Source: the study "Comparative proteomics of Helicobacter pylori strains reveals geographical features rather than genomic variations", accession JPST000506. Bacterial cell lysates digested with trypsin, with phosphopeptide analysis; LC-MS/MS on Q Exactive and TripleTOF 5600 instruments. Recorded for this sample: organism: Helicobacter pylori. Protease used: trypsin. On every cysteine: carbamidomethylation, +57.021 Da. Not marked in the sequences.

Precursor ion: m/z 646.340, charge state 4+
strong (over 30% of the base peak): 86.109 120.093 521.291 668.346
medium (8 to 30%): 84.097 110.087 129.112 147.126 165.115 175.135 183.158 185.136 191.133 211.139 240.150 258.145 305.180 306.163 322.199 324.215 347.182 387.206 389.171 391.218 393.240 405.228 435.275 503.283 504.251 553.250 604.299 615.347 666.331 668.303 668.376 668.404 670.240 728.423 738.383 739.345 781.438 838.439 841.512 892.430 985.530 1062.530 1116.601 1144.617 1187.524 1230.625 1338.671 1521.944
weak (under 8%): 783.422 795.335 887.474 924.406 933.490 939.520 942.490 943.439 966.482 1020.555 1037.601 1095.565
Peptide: KEFPLILSSEHANMFGIFQAFR [firm, 99%]
Formula: C121H180N30O31S | Calculated mass: 2581.3152 Da | Intensity explained: 34% | Bonds covered: 15 of 21 | Order not shown by the fragments: K1-E2, P4-L5, S8-E10, H11-A12, F21-R22
Annotation:
mz,ion
129.112,imm R
258.145,b2
322.199,y2
387.206,b3-H2O
391.218,y6^2+
393.240,y3
405.228,b3
504.251,y4-NH3
521.291,y4
615.347,b5
668.346,y5
728.423,b6
781.438,y6
838.439,y7
841.512,b7
892.430,b16-H2O^2+
985.530,y8
1095.565,b19^2+
1116.601,y9
1144.617,b10
1230.625,y10